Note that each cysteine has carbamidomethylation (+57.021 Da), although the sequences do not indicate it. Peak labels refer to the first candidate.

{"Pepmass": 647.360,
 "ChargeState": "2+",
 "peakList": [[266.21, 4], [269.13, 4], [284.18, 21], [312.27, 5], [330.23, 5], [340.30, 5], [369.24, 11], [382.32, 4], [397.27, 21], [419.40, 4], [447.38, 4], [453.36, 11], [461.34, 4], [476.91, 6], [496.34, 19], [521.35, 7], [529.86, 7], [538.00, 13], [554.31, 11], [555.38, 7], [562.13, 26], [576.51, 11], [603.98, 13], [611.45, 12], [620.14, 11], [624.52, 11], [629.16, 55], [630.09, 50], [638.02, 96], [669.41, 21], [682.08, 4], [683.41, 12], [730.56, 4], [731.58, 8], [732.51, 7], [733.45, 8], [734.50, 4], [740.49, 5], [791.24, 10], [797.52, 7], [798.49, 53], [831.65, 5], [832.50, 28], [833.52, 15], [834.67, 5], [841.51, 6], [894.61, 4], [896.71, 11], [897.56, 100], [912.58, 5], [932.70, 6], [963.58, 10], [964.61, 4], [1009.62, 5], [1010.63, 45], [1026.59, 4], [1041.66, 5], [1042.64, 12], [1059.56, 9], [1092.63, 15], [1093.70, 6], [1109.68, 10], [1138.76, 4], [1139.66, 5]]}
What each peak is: 382.32 = y3 +NIK[Label:13C(6)15N(2)] | 453.36 = y4 +A | 554.31 = y5 +T | 683.41 = y6 +E | 798.49 = y7 +D | 897.56 = y8 +V | 1010.63 = y9 +I | 1109.68 = y10 +V | 603.98 = y11^2 +P | 284.18 = b3 +SPV | 397.27 = b4 +I | 496.34 = b5 +V | 611.45 = b6 +D | 740.49 = b7 +E | 841.51 = b8 +T | 912.58 = b9 +A | 1026.59 = b10 +N | 1139.66 = b11 +I | 1092.63 = y10-NH3 | 266.21 = b3-H2O | 894.61 = b9-H2O | 1009.62 = b10-NH3 | 369.24 = a4 | 638.02 = precursor-H2O^2 | 1093.70 = y10-NH3 13C
Rank 1: SPVIVDETANIK[Label:13C(6)15N(2)]
Reliability: firm
PTMs: a heavy SILAC label on K12 | Chemical formula: C50[13C]6H96N12[15N]2O20 | Theoretical neutral mass: 1292.7067 Da | Cleavages seen: 11 of 11 | Protein match: Aldehyde dehydrogenase (NWMN_1858, A0A0H3KDU5) | Neutral mass: 1292.705 Da | Residues the ladder does not order: none

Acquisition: Origin (species): Staphylococcus aureus subsp. aureus str. Newman. Sample details: strain: Newman; material: cells; medium: chemically defined medium without methionine; treatment: methionine addition after methionine deprivation; dose: 10 mM methionine. Enzyme used for proteolysis: trypsin. Fragment masses are of low resolution, good to about 0.5 m/z.